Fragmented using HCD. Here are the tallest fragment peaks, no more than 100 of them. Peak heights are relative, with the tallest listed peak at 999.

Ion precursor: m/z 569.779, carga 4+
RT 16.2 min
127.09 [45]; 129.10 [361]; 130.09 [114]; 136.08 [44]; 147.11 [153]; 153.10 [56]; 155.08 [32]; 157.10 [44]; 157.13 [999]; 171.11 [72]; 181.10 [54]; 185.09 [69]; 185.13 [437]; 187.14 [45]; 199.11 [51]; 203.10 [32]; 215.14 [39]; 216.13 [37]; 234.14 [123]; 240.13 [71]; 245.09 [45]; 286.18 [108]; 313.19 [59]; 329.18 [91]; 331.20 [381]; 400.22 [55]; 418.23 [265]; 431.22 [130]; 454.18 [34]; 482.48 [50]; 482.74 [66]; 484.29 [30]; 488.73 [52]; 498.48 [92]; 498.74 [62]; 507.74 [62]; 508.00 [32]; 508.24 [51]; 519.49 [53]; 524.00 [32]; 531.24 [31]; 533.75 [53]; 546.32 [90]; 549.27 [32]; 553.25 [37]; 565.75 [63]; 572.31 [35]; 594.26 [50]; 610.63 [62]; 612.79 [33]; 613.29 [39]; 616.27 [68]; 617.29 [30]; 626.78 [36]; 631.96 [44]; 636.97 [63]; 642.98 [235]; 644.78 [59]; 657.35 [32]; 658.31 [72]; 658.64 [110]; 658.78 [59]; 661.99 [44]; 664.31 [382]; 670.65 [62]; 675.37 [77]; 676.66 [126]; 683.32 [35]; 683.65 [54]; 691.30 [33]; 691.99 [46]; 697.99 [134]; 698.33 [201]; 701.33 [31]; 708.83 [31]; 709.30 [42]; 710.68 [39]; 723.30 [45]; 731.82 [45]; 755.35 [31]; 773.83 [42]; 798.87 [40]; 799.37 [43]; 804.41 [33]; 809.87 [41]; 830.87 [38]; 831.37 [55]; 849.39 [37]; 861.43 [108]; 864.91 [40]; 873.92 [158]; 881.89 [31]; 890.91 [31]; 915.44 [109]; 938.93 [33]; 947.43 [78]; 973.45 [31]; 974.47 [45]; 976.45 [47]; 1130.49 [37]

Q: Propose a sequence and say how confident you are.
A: AITPM(+15.99)KRPMEEDGEEKSPSK
Conf.: 0.99
Other possibilities: n/a

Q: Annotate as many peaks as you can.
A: 147.11 (y1 +K); 234.14 (y2 +S); 331.20 (y3 +P); 418.23 (y4 +S); 546.32 (y5 +K); 675.37 (y6 +E); 804.41 (y7 +E); 861.43 (y8 +G); 431.22 (y8^2); 976.45 (y9 +D); 488.73 (y9^2); 553.25 (y10^2 +E); 731.82 (y13^2 +PME); 809.87 (y14^2 +R); 873.92 (y15^2 +K); 947.43 (y16^2 +M(+15.99)); 631.96 (y16^3); 664.31 (y17^3 +P); 498.48 (y17^4); 697.99 (y18^3 +T); 185.13 (b2 +AI); 286.18 (b3 +T); 973.45 (b17^2); 129.10 (y1-H2O); 130.09 (y1-NH3); 216.13 (y2-H2O); 313.19 (y3-H2O); 157.10 (y3-H2O^2); 400.22 (y4-H2O); 657.35 (y6-H2O); 329.18 (y6-H2O^2); 723.30 (y13-NH3^2); 864.91 (y15-H2O^2); 915.44 (y16-CH4SO^2); 157.13 (a2); 171.11 (internal TP-CO); 181.10 (internal TP-H2O); 185.09 (internal SP); 187.14 (internal IT-CO); 199.11 (internal TP); 215.14 (internal IT); 245.09 (internal PM(+15.99)); 498.74 (y17^4 13C); 698.33 (y18^3 13C)